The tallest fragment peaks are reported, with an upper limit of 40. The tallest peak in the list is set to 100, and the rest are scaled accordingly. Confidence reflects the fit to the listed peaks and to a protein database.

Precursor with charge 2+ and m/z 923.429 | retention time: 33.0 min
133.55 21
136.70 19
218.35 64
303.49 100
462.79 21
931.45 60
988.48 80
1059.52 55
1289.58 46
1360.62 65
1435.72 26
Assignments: y12 (988.48), y16 (1360.62), y11 (931.45), y13 (1059.52), y15 (1289.58)
Top hit: EGDLAATEAGPGTADGAGASK
Estimated confidence: 0.90
Modified residues: none; Molecular formula: C74H120N22O33; Matched intensity: 55%; Bond coverage: 5 of 20; Taxon: Drosophila melanogaster

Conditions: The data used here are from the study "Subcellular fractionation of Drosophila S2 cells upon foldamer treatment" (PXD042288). Organism: Drosophila melanogaster. Sample conditions: material: cultured cells; medium: Schneider's Drosophila medium; time: 48 h. Cleaved with trypsin. The mass spectrometer used was Q Exactive HF, with HCD as the fragmentation method.